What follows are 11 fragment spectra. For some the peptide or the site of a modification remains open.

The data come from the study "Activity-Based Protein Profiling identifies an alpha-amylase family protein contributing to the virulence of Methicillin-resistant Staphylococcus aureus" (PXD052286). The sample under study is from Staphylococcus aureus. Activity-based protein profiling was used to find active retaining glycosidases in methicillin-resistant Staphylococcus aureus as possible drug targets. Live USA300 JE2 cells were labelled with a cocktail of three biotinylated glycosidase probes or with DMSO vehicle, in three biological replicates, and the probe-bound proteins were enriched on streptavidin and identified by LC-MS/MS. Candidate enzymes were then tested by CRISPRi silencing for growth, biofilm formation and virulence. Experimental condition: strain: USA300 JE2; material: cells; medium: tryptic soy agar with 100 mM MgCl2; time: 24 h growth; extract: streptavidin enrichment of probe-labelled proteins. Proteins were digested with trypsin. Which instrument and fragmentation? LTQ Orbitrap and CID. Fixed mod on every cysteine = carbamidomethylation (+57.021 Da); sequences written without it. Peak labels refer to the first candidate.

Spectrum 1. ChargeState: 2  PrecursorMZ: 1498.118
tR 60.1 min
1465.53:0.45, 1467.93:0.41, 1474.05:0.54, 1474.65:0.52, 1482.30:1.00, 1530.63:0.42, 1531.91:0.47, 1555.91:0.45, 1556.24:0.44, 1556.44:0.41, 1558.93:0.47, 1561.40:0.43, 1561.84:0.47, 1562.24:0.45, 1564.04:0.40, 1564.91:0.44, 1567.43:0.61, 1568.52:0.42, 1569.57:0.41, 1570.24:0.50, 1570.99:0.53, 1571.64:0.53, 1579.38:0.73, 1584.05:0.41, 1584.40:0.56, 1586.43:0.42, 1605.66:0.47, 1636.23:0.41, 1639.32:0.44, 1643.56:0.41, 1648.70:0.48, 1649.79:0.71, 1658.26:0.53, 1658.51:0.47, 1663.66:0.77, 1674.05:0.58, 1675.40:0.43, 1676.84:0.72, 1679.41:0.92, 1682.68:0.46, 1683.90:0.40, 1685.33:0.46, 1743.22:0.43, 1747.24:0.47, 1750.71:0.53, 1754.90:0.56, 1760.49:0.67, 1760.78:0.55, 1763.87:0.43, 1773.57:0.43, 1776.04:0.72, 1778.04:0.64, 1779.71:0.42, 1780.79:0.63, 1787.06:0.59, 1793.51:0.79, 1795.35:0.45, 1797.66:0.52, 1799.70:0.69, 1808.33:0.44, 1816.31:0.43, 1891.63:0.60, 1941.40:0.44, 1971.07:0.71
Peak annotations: nothing assigned
Proposed peptide: unknown

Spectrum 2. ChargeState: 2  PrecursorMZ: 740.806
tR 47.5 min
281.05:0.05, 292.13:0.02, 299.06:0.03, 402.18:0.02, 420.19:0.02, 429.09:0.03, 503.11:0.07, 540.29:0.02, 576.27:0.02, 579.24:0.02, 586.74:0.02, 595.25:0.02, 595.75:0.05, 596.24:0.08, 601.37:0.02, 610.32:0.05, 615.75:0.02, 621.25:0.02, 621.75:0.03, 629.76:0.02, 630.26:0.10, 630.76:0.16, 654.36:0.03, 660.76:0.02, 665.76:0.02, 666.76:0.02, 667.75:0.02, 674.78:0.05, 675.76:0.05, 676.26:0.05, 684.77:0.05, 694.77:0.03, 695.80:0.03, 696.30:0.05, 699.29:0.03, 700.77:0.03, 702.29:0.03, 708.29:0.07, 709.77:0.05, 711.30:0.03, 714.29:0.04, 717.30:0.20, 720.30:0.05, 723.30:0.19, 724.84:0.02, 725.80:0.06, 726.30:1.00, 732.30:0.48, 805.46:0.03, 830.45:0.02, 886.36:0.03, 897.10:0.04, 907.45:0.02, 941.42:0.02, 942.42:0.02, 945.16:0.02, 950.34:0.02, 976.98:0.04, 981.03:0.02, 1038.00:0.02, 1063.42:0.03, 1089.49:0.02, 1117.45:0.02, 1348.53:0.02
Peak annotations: nothing assigned
Proposed peptide: unassigned

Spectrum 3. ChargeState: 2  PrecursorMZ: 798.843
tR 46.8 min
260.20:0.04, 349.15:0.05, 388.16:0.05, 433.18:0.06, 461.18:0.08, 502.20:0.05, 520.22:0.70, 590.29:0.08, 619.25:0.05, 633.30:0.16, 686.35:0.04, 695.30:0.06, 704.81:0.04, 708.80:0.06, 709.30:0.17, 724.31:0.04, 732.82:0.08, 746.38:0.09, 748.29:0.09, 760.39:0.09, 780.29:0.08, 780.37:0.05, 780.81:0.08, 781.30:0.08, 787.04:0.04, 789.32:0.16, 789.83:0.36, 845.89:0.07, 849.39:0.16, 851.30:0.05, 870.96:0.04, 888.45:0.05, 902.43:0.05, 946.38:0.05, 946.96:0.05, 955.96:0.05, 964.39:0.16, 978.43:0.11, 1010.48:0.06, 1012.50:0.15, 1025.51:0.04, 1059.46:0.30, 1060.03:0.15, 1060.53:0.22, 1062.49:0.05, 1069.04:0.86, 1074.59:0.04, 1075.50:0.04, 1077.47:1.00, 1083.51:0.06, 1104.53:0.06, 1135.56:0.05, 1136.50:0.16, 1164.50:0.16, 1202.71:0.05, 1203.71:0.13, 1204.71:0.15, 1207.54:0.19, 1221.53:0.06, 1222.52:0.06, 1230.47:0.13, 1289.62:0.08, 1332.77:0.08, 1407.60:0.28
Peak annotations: nothing assigned
Proposed peptide: unassigned

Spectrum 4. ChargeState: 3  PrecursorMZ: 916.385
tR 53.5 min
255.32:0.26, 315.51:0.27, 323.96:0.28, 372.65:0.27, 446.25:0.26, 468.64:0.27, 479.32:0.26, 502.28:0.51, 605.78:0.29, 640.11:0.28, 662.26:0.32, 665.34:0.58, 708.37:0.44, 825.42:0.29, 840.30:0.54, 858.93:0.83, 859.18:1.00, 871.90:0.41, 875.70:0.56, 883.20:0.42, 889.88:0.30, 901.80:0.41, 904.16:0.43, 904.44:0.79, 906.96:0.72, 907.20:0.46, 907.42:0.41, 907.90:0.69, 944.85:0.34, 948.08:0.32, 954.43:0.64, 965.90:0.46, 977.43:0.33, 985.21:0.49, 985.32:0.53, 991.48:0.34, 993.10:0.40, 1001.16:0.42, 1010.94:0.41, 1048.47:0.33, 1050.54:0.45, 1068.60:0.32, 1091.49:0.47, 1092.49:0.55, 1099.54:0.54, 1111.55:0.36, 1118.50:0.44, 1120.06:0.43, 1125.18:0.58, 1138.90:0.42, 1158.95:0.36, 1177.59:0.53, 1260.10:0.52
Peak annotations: 502.28 -> y5 | 662.26 -> b6-H2O | 665.34 -> y6 | 840.30 -> b7 | 954.43 -> y16^2
Proposed peptide: GMFNETCPSFDDIFEEYYAAGQR
Assignment confidence: weak

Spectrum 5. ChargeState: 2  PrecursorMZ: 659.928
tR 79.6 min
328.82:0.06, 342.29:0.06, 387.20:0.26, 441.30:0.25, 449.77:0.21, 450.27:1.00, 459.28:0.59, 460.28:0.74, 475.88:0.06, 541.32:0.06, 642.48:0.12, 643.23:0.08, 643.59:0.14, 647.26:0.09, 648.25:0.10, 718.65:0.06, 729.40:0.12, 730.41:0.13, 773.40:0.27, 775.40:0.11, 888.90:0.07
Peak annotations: nothing assigned
Proposed peptide: not identified

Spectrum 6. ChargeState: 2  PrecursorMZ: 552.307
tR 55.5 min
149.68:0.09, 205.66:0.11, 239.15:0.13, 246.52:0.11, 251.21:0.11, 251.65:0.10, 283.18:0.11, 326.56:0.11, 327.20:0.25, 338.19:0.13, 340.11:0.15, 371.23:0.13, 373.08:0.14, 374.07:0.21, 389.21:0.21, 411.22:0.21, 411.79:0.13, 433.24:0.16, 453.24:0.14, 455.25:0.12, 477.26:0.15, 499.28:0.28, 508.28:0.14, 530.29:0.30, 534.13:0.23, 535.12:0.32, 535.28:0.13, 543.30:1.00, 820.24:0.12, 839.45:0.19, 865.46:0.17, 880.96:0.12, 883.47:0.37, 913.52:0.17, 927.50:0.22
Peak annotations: nothing assigned
Proposed peptide: not identified

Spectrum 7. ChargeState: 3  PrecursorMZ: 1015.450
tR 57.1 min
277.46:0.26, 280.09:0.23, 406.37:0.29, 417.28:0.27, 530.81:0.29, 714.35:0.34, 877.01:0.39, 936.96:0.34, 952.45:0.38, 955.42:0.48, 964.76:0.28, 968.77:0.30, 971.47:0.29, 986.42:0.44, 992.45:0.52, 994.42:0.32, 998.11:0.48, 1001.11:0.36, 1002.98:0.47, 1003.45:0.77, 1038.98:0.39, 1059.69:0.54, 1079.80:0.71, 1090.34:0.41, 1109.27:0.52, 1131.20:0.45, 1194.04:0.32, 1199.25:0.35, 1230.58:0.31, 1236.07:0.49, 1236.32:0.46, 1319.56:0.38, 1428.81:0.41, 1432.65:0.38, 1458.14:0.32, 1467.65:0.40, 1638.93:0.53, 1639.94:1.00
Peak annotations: nothing assigned
Proposed peptide: no reliable match

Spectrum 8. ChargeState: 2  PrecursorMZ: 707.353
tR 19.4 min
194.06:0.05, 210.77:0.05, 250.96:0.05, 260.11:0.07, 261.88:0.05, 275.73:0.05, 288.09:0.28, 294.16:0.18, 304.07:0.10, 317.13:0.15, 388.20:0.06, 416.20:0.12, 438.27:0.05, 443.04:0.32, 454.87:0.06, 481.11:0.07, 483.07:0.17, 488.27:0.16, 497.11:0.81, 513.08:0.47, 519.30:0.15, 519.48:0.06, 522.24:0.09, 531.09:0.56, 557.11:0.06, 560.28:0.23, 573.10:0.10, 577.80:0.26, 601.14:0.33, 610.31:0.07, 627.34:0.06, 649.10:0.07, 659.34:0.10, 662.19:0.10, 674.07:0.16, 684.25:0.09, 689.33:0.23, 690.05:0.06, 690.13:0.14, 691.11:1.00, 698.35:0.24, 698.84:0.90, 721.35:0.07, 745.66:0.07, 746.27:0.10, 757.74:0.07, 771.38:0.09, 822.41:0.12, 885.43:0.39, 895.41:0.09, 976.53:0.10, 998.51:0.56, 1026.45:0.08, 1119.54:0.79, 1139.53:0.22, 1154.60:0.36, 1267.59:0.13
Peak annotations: 260.11 -> b2 | 317.13 -> b3 | 388.20 -> a4 | 416.20 -> b4 | 519.30 -> y4 | 577.80 -> y10^2 | 627.34 -> y11^2 | 698.35 -> prec-H2O^2 | 698.84 -> prec-NH3^2 | 771.38 -> y6 | 885.43 -> y7 | 895.41 -> b8 | 998.51 -> y8 | 1026.45 -> b9 | 1139.53 -> b10 | 1154.60 -> y10 | 1267.59 -> b11
Proposed peptide: CVGVINHDMIQK
Assignment confidence: very strong

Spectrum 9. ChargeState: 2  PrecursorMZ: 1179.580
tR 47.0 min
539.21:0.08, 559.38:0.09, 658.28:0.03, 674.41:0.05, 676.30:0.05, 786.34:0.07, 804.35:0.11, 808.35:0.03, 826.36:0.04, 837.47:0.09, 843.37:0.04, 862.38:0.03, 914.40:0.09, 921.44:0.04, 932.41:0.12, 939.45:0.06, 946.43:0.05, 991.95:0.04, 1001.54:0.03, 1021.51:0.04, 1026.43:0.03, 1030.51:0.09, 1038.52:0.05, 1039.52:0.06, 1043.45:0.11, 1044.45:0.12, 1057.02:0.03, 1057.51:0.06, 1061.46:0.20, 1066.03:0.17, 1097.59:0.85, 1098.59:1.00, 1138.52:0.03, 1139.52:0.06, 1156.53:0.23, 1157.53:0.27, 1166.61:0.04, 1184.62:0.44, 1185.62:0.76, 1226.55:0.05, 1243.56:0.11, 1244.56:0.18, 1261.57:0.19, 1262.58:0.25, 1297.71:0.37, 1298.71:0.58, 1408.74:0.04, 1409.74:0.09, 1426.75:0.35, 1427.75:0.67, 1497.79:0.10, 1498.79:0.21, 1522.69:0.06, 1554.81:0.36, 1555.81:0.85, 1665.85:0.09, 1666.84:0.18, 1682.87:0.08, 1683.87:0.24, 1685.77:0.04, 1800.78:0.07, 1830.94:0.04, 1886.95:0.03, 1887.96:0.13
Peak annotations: 539.21 -> internal-PYYD | 559.38 -> y5 | 658.28 -> b7-H2O | 674.41 -> y6 | 676.30 -> b7 | 786.34 -> b8-H2O | 804.35 -> b8 | 837.47 -> y7 | 843.37 -> b9-H2O | 914.40 -> b10-H2O | 932.41 -> b10 | 1043.45 -> b11-H2O | 1044.45 -> b11-H2O isotope | 1061.46 -> b11 | 1097.59 -> y9 | 1098.59 -> y9 isotope | 1156.53 -> b12-H2O | 1157.53 -> b12-H2O isotope | 1166.61 -> y10-H2O | 1184.62 -> y10 | 1243.56 -> b13-H2O | 1261.57 -> b13 | 1262.58 -> b13 isotope | 1297.71 -> y11 | 1298.71 -> y11 isotope | 1408.74 -> y12-H2O | 1426.75 -> y12 | 1497.79 -> y13 | 1554.81 -> y14 | 1665.85 -> y15-NH3 | 1666.84 -> y15-NH3 isotope | 1682.87 -> y15 | 1886.95 -> y17
Proposed peptide: LDAGDGFQGAEISPYYDSLLVK
Assignment confidence: very strong

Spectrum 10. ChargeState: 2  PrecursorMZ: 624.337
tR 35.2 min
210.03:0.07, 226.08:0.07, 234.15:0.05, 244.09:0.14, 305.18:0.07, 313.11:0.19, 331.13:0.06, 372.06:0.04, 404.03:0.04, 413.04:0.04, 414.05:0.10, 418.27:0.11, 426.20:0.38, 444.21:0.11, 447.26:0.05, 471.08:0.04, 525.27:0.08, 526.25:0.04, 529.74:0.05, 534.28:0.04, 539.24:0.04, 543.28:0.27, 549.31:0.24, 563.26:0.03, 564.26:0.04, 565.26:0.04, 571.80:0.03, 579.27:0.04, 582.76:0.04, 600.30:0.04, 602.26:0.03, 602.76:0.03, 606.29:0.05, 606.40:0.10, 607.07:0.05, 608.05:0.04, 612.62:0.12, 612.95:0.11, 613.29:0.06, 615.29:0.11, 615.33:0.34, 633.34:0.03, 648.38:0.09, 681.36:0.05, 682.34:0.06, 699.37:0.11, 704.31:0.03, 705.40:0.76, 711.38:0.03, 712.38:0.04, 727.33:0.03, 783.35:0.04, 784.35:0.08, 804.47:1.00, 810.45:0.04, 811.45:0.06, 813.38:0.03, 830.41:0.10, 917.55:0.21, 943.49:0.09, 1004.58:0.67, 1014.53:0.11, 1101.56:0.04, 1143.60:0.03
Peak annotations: 226.08 -> b2-H2O | 234.15 -> y2 | 244.09 -> b2 | 305.18 -> y3 | 313.11 -> b3-H2O | 331.13 -> b3 | 418.27 -> y4 | 426.20 -> b4-H2O | 444.21 -> b4 | 525.27 -> b5-H2O | 526.25 -> b5-NH3 | 543.28 -> b5 | 549.31 -> y5 | 600.30 -> b6 | 615.33 -> prec-H2O^2 | 648.38 -> y6 | 681.36 -> b7-H2O | 682.34 -> b7-NH3 | 699.37 -> b7 | 705.40 -> y7 | 804.47 -> y8 | 813.38 -> b8-NH3 | 830.41 -> b8 | 917.55 -> y9 | 943.49 -> b9 | 1004.58 -> y10 | 1014.53 -> b10 | 1101.56 -> b11
Proposed peptide: NESIVGVMLASK
Assignment confidence: very strong

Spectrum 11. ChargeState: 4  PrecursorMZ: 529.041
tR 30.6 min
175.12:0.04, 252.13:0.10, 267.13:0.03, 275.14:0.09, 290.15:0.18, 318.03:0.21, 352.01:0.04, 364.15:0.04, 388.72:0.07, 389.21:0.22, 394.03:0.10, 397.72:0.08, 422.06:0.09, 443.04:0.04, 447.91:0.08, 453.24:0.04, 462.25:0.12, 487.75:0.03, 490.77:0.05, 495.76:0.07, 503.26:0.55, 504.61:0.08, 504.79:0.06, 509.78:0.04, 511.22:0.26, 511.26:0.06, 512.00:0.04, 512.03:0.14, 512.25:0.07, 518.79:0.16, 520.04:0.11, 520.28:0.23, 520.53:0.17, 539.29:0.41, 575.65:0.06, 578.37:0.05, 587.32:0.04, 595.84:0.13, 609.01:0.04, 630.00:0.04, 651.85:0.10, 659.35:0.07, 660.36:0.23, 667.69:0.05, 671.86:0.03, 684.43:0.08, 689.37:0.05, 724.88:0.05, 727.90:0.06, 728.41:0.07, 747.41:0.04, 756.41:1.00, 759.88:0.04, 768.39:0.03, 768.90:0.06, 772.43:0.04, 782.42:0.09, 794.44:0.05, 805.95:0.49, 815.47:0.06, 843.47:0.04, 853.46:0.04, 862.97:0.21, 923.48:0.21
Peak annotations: 175.12 -> y1 | 252.13 -> y4^2 | 290.15 -> y2 | 388.72 -> b7-H2O^2 | 389.21 -> y3 | 397.72 -> b7^2 | 447.91 -> b12^3 | 453.24 -> b8-H2O^2 | 462.25 -> b8^2 | 490.77 -> y9^2 | 503.26 -> y4 | 504.61 -> b14^3 | 509.78 -> b9-H2O^2 | 518.79 -> b9^2 | 539.29 -> y10^2 | 575.65 -> b16^3 | 578.37 -> b5 | 587.32 -> y11-NH3^2 | 595.84 -> y11^2 | 651.85 -> y12-NH3^2 | 659.35 -> y6 | 660.36 -> y12^2 | 724.88 -> y13^2 | 727.90 -> b13^2 | 728.41 -> b13^2 isotope | 747.41 -> b14-H2O^2 | 756.41 -> b14^2 | 759.88 -> y14-NH3^2 | 768.39 -> y14^2 | 768.90 -> y14^2 isotope | 772.43 -> y7 | 794.44 -> b7 | 805.95 -> b15^2 | 843.47 -> y8 | 862.97 -> b16^2 | 923.48 -> b8
Proposed peptide: ILHLTSEEIPHAIGVNVDR
Assignment confidence: very strong